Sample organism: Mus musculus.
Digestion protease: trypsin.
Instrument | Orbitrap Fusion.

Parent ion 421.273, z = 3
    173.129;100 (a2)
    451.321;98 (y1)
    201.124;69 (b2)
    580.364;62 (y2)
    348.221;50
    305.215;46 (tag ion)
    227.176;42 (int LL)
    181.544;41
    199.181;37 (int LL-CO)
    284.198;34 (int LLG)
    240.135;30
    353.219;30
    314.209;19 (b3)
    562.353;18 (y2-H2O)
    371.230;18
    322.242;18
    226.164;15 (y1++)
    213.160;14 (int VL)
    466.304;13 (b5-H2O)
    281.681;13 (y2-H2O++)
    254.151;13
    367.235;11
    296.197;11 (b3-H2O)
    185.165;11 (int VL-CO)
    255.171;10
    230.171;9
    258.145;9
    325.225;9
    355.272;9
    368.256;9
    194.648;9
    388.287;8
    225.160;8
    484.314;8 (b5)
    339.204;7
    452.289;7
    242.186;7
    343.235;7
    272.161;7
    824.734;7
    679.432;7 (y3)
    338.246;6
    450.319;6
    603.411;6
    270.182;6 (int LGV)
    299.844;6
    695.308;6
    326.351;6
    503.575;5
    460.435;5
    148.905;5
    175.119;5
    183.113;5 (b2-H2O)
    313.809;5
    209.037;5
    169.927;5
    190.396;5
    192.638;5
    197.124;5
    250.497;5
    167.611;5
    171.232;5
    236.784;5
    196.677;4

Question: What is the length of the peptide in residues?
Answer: It has 9 residues.

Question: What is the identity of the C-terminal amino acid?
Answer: Lysine, K.

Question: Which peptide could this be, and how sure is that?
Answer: TVLLGVVEK(+304.21) - good, 95%

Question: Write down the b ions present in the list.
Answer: b2, b3 and b5.

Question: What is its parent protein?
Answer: UPF0606 protein KIAA1549 (Kiaa1549, Q68FD9), residues 1162 to 1170; it is shared, with other genes numbering 1.

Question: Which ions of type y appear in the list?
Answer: y1, y2 and y3.

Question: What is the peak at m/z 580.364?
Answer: Ion y2 is the peak at m/z 580.364: the last 2 residues (EK), charge 1+.